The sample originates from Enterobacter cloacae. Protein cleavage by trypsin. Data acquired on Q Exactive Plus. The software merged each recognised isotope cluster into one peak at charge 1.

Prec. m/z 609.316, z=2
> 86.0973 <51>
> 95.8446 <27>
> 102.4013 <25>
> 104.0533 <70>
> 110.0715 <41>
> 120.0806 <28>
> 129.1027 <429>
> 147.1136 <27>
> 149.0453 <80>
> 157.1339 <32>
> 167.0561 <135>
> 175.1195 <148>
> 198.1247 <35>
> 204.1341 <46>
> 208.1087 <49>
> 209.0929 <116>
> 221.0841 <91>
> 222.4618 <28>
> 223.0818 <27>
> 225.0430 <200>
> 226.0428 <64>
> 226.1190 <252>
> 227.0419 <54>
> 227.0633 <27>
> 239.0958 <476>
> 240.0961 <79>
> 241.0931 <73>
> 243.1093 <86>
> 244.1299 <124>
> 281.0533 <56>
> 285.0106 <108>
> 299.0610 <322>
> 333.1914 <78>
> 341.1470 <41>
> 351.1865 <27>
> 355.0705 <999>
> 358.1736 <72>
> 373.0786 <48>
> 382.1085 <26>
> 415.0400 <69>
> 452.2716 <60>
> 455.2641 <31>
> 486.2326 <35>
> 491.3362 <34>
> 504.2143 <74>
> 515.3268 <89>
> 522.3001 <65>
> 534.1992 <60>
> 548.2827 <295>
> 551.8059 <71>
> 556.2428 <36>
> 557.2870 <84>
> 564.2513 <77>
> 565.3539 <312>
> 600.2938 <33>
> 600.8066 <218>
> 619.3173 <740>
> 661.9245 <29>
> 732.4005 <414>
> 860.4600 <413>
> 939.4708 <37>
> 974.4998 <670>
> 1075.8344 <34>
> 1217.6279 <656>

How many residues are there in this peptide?
Residues: 11.

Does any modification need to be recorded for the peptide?
No modifications to list.

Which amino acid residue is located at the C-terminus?
The residue is arginine (R).

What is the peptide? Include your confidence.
{"DKNQLASQSAR": "99%"}

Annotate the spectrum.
{"Imm-L/I": 86.0973, "y1": 175.1195, "b2-H2O": 226.1190, "b2": 244.1299, "y3": 333.1914, "b3-NH3": 341.1470, "b3": 358.1736, "b4": 486.2326, "y5": 548.2827, "y10++": 551.8059, "precursor-NH3++": 600.8066, "y6": 619.3173, "y7": 732.4005, "y8": 860.4600, "y9": 974.4998, "precursor": 1217.6279}

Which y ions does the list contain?
y1, y3, y5, y6, y7, y8, y9 and y10.